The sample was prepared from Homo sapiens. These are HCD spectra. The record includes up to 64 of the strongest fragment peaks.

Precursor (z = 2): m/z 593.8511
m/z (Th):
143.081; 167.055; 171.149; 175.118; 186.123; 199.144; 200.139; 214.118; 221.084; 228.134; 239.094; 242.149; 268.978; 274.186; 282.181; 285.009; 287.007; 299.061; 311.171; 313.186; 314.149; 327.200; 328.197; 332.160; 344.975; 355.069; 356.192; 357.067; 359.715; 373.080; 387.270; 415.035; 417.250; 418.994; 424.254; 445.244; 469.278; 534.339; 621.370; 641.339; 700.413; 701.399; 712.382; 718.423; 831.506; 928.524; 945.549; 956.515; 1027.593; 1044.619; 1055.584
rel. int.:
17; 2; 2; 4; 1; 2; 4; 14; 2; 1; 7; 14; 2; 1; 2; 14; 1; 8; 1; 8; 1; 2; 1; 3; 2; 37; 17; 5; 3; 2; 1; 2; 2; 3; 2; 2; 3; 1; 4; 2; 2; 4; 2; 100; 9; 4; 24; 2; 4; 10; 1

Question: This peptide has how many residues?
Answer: 10 residues.

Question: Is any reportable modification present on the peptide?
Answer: Yes, list carbamylation on the N-terminus.

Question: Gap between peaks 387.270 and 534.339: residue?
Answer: A residue mass of 147.068, that of phenylalanine (F), matches the observed gap of 147.069.

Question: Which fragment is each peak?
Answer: 175.118: y1 | 274.186: y2 | 387.270: y3 | 534.339: y4 | 621.370: y5 | 718.423: y6 | 359.715: y6^2+ | 831.506: y7 | 945.549: y8 | 1044.619: y9 | 143.081: b1 | 242.149: b2 | 356.192: b3 | 469.278: b4 | 700.413: y6-H2O | 701.399: y6-NH3 | 928.524: y8-NH3 | 1027.593: y9-NH3 | 328.197: a3 | 186.123: internal VN-CO | 200.139: internal NI-CO | 214.118: internal VN | 228.134: internal NI | 314.149: internal PSF-H2O | 327.200: internal VNI | 332.160: internal PSF | 424.254: internal VNIP | 445.244: internal IPSF

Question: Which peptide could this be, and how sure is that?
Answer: (+43.01)-VVNIPSFIVR
Estimated confidence: 99%

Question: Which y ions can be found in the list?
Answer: y1, y2, y3, y4, y5, y6, y7, y8 and y9.

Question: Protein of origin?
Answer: Small ribosomal subunit protein uS4 (RPS9, P46781), residues 141 to 150.

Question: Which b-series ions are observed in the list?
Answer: b1, b2, b3 and b4.

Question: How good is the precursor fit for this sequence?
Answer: The calculated m/z equals 593.8508; accordingly, the error equals +0.6 ppm.